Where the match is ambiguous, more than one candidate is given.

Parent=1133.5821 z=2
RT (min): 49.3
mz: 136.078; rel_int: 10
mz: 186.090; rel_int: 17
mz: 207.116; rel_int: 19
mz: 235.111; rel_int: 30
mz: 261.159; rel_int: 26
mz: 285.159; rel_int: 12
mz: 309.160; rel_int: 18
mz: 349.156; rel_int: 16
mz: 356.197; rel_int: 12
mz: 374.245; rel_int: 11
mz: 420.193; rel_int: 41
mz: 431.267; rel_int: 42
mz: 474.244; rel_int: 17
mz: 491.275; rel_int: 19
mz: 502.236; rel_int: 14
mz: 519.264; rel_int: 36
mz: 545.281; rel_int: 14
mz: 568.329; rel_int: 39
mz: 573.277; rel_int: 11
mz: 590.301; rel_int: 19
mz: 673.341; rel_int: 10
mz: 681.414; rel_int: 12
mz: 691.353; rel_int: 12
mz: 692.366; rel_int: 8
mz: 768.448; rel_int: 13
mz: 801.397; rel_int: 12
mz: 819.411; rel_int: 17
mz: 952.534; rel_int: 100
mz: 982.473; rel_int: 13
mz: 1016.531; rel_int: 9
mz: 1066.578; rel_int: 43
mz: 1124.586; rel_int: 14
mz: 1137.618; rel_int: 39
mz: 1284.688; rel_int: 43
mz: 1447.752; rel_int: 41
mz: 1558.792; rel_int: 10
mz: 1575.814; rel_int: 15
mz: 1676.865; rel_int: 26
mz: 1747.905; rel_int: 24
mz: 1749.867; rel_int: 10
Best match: AYGQVATQYFANPSSLHGLGGK
Est. probability: 99%
Chemical formula: C102H152N28O31
Precursor error: +14.0 ppm
Intensity explained: 90%
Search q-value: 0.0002
Neutral mass: 2265.150 Da
Order not fixed by the main ion series: A1-Y2, G3-Q4, P13-S14, G20-K22
Fragment annotation: 261.159 (y3), 374.245 (y4), 431.267 (y5), 568.329 (y6), 681.414 (y7), 768.448 (y8), 952.534 (y10), 1066.578 (y11), 1137.618 (y12), 1284.688 (y13), 1447.752 (y14), 1575.814 (y15), 1676.865 (y16), 1747.905 (y17), 1016.531 (y20^2), 235.111 (b2), 420.193 (b4), 519.264 (b5), 590.301 (b6), 691.353 (b7), 819.411 (b8), 982.473 (b9), 1558.792 (y15-NH3), 502.236 (b5-NH3), 573.277 (b6-NH3), 673.341 (b7-H2O), 801.397 (b8-H2O), 207.116 (a2), 1124.586 (prec-H2O^2), 186.090 (int. GQ), 285.159 (int. GQV), 349.156 (int. YGQ), 356.197 (int. GQVA), 136.078 (Imm-Y)

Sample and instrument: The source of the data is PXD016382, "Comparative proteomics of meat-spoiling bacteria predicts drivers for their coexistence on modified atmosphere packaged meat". Digestion protease: trypsin. The mass spectrometer used was Q Exactive HF-X, with HCD as the fragmentation method.